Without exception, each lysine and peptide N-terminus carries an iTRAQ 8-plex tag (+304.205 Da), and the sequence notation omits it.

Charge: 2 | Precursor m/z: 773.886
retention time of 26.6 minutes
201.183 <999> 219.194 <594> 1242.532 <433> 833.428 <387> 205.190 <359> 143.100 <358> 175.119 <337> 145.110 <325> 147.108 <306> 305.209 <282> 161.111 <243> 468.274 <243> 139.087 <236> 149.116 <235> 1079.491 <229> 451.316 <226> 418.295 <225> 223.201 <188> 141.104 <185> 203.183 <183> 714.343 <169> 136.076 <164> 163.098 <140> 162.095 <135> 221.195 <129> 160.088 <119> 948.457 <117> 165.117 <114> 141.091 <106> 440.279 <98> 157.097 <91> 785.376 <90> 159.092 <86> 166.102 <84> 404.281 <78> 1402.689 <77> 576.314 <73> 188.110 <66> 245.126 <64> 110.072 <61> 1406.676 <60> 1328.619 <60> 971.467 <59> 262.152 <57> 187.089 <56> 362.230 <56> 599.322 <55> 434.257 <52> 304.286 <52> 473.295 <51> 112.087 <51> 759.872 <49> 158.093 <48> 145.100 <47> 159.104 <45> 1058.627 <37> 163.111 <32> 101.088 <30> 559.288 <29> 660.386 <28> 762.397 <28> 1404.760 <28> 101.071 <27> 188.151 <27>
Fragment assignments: 175.119 y1, 262.152 y2, 576.314 y5, 762.397 y6, 833.428 y7, 948.457 y8, 1079.491 y9, 468.274 b1, 599.322 b2, 714.343 b3, 785.376 b4, 971.467 b5, 158.093 y1-NH3, 245.126 y2-NH3, 559.288 y5-NH3, 440.279 a1, 112.087 imm. R-NH3, 136.076 imm. Y, 159.092 imm. W
ID: YMDAWNTVSR
ID confidence: high
PTMs: only the fixed ones
Formula: C61[13C]7H103N18[15N]O20S
Calculated monoisotopic mass: 1545.7553 Da
Cleavages seen: 7 of 9
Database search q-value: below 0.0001
From protein: Mitochondrial import inner membrane translocase subunit (A0A3Q1GQF7)
Protein's organism: Acanthochromis polyacanthus
Observed mass: 1545.757 Da
Stretches of unproven order: N6-V8

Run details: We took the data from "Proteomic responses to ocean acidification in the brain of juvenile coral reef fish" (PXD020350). Biological source: Acanthochromis polyacanthus. Recorded for this sample: material: whole brain; time: juvenile, 5 weeks old; extract: protein, tryptic peptides, SCX fractionated; mixed channels: control and elevated CO2 (short-term, long-term, inter-generational) for sensitive and tolerant parental phenotypes. Digestion protease: trypsin. Measurements were performed with Q Exactive HF as the instrument.